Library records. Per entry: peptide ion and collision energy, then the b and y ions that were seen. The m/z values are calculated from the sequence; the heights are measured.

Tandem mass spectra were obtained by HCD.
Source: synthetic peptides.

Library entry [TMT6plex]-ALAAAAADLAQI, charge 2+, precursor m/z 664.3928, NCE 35
132.102/2 [y1] 260.160/12 [y2] 301.207/5 [b1]
331.198/2 [y3] 414.291/9 [b2] 485.328/16 [b3]
556.366/33 [b4] 627.403/67 [b5] 698.440/33 [b6]
769.477/12 [b7] 884.504/100 [b8] 997.588/13 [b9]
1068.625/8 [b10]

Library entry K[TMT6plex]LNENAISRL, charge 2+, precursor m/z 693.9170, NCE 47
288.203/15 [y2] 375.235/21 [y3] 450.261/12 [b6²⁺]
471.349/100 [b2] 559.356/14 [y5] 585.392/72 [b3]
673.399/18 [y6] 714.435/50 [b4] 828.478/59 [b5]
899.515/22 [b6] 916.485/20 [y8] 1099.631/17 [b8]

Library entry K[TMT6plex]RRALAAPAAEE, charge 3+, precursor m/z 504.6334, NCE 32
148.060/60 [y1] 277.103/10 [y2] 463.316/9 [b6²⁺]
498.835/31 [b7²⁺] 516.230/10 [y5] 547.361/8 [b8²⁺]
582.880/82 [b9²⁺] 618.399/100 [b10²⁺] 682.920/70 [b11²⁺]

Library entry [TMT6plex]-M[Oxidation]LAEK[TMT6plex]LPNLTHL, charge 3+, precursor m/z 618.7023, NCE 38
269.161/100 [y2] 370.208/17 [y3] 377.206/6 [b1]
483.293/3 [y4] 490.290/3 [b2] 524.317/22 [b5²⁺]
561.327/2 [b3] 580.859/42 [b6²⁺] 682.909/2 [y10²⁺]
686.407/37 [b8²⁺] 690.369/1 [b4] 694.388/5 [y6]
742.949/20 [b9²⁺] 793.473/18 [b10²⁺] 807.472/1 [y7]

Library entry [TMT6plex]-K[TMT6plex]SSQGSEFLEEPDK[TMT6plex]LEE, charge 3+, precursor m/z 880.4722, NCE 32
148.060/1 [y1] 294.218/2 [b1²⁺] 337.734/2 [b2²⁺]
381.250/3 [b3²⁺] 445.279/9 [b4²⁺] 473.790/9 [b5²⁺]
480.266/16 [y6²⁺] 517.306/16 [b6²⁺] 581.827/100 [b7²⁺]
587.428/7 [b1] 655.361/97 [b8²⁺] 674.460/2 [b2]
711.903/58 [b9²⁺] 747.445/30 [y4] 761.492/2 [b3]
776.425/63 [b10²⁺] 840.946/53 [b11²⁺] 862.472/6 [y5]
889.551/3 [b4] 946.572/2 [b5] 946.986/5 [b13²⁺]
959.525/67 [y6] 1033.604/3 [b6] 1088.567/17 [y7]
1162.647/8 [b7] 1217.610/18 [y8] 1309.715/5 [b8]
1330.694/7 [y9] 1422.799/3 [b9] 1477.762/2 [y10]
1551.842/2 [b10] 1680.885/2 [b11]

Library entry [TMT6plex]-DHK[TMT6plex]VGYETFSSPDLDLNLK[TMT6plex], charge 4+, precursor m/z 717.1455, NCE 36
345.197/13 [b1] 376.276/100 [y1] 420.261/10 [b3²⁺]
429.908/5 [b7³⁺] 463.591/7 [b8³⁺] 469.795/7 [b4²⁺]
482.256/3 [b2] 489.360/53 [y2] 498.306/6 [b5²⁺]
541.624/2 [b10³⁺] 578.842/3 [y8²⁺] 579.837/10 [b6²⁺]
603.403/76 [y3] 622.358/2 [y9²⁺] 641.328/5 [b13³⁺]
644.359/34 [b7²⁺] 694.882/37 [b8²⁺] 768.417/39 [b9²⁺]
789.932/2 [y12²⁺] 811.933/33 [b10²⁺] 831.514/17 [y5]
839.514/3 [b3] 855.449/38 [b11²⁺] 938.582/2 [b4]
944.598/3 [y6] 961.488/64 [b13²⁺] 1018.030/5 [b14²⁺]
1059.625/5 [y7] 1075.544/48 [b15²⁺] 1156.677/3 [y8]
1287.710/3 [b7]

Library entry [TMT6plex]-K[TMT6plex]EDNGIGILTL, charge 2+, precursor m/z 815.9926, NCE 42
132.102/3 [y1] 233.150/14 [y2] 501.785/51 [b5²⁺]
558.327/27 [b6²⁺] 586.837/100 [b7²⁺] 587.428/4 [b1]
643.379/11 [b8²⁺] 699.922/1 [b9²⁺] 716.471/2 [b2]
831.498/5 [b3] 945.541/3 [b4] 1002.562/6 [b5]
1115.646/2 [b6] 1172.668/8 [b7] 1285.752/1 [b8]

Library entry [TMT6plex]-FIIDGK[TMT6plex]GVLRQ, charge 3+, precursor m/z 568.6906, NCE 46
147.076/6 [y1] 303.178/10 [y2] 377.239/100 [b1]
416.262/11 [y3] 490.323/82 [b2] 493.819/66 [y7²⁺]
566.860/20 [b6²⁺] 572.352/25 [y5] 595.371/61 [b7²⁺]
603.407/28 [b3] 607.875/12 [y9²⁺] 644.905/16 [b8²⁺]
664.417/14 [y10²⁺] 701.447/17 [b9²⁺] 718.434/58 [b4]
775.455/17 [b5] 986.631/24 [y7] 1101.658/15 [y8]
1214.742/5 [y9]

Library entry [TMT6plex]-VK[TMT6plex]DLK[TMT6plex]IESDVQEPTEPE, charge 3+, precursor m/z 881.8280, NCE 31
148.060/5 [y1] 245.113/100 [y2] 329.239/1 [b1]
374.156/2 [y3] 401.265/3 [b3²⁺] 572.256/6 [y5]
636.436/1 [b5²⁺] 692.978/2 [b6²⁺] 757.500/3 [b7²⁺]
801.523/3 [b3] 858.529/8 [b9²⁺] 908.063/4 [b10²⁺]
972.093/6 [b11²⁺] 1036.614/13 [b12²⁺]

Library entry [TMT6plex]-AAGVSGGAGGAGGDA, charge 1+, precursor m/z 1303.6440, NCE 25
301.207/12 [b1] 372.244/18 [b2] 429.266/15 [b3]
528.334/45 [b4] 615.366/30 [b5] 672.388/15 [b6]
729.409/20 [b7] 776.317/17 [y11] 800.446/45 [b8]
857.468/20 [b9] 914.489/24 [b10] 985.526/42 [b11]
1003.444/19 [y14] 1042.548/16 [b12] 1214.596/100 [b14]

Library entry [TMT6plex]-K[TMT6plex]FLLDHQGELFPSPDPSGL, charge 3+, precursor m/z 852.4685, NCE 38
132.102/9 [y1] 189.123/9 [y2] 276.155/21 [y3]
294.218/2 [b1²⁺] 367.752/3 [b2²⁺] 373.208/100 [y4]
424.294/7 [b3²⁺] 480.836/5 [b4²⁺] 488.235/6 [y5]
538.349/75 [b5²⁺] 585.288/13 [y6] 587.428/9 [b1]
606.879/29 [b6²⁺] 670.908/26 [b7²⁺] 699.419/20 [b8²⁺]
734.497/5 [b2] 763.940/62 [b9²⁺] 769.373/3 [y8]
820.482/21 [b10²⁺] 847.581/6 [b3] 894.016/6 [b11²⁺]
960.665/5 [b4] 1075.692/21 [b5] 1212.750/4 [b6]